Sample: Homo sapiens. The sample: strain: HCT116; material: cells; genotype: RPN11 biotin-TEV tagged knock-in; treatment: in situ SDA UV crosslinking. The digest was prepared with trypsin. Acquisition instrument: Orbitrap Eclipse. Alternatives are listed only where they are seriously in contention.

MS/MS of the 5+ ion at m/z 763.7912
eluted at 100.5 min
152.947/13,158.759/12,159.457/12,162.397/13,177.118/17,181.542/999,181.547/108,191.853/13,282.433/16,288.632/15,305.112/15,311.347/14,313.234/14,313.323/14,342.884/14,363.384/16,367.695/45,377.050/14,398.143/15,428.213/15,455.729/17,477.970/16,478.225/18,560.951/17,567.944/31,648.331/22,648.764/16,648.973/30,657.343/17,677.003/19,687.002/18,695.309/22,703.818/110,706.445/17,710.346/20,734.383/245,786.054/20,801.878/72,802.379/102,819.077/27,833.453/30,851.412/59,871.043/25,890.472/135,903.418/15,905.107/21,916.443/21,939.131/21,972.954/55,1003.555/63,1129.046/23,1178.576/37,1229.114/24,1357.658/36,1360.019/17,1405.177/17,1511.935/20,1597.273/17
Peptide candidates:
1) HDLHVTSQQGSSEPVVQDLAQVVEEVIGVPQSFQK, probability 90%
Chemical formula: C166H264N46O57; Calculated mass: 3813.9173 Da; Error: +0.6 ppm; Bonds covered: 13 of 34; Protein: BAG family molecular chaperone regulator 1 (BAG1, Q99933); Residues: 155-189; Organism: Homo sapiens; Observed mass: 3813.920 Da; Residues whose order the peaks leave open: H1-E13, P14-V15, Q17-D18, L19-A20, P30-K35
Fragment assignments:
734.383 y6
367.695 y6²⁺
833.453 y7
890.472 y8
1003.555 y9
703.818 b13²⁺
801.878 b15²⁺
851.412 b16²⁺
567.944 b16³⁺
972.954 b18²⁺
648.973 b18³⁺
710.346 b20³⁺
1129.046 b21²⁺
1178.576 b22²⁺
786.054 b22³⁺
819.077 b23³⁺
905.107 b25³⁺
695.309 b13-NH3²⁺
428.213 int. QDLA
802.379 b15²⁺ 13C